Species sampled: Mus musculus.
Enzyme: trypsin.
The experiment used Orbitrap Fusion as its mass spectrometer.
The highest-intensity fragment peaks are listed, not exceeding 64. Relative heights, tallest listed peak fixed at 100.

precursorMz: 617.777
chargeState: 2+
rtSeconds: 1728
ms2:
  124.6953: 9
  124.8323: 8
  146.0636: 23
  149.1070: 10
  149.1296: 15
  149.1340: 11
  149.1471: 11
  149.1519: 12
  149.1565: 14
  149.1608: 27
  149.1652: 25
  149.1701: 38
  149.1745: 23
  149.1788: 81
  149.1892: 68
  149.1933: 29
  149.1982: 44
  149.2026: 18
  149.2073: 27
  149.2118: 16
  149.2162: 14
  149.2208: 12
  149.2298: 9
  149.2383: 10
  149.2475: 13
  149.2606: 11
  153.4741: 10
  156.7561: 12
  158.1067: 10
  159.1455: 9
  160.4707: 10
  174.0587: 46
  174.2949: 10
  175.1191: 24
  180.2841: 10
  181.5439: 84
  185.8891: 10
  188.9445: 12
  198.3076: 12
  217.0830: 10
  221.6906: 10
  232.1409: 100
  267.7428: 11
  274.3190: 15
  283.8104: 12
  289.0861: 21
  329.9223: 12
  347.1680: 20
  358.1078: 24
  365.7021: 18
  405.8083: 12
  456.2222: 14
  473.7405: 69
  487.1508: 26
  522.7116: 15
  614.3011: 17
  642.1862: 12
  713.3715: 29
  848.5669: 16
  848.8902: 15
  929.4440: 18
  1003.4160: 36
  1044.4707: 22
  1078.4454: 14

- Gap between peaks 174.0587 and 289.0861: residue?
  The distance between the peaks is 115.0274, which fits the residue mass of aspartate (D), 115.0269.

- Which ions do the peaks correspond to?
  175.1191 y1 +R | 232.1409 y2 +G | 347.1680 y3 +D | 365.7021 y6^2 +VQR | 473.7405 y8^2 +SE | 174.0587 b1 +(+42.01)-M | 289.0861 b2 +D | 1003.4160 b8 | 614.3011 y5-NH3 | 713.3715 y6-NH3 | 929.4440 y8-NH3 | 1044.4707 y9-NH3 | 358.1078 b3-H2O | 487.1508 b4-H2O | 146.0636 a1

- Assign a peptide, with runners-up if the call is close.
  (+42.01)-MDSEVQRDGR
ID confidence: 0.99

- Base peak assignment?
  The m/z 232.1409 peak is y2, meaning the last 2 residues (GR), charge 1+.

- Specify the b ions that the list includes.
  b1, b2 and b8.

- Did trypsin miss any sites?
  1 skipped, after R7.

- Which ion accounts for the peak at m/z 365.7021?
  m/z 365.7021 is y6^2: the last 6 residues (VQRDGR), charge 2+.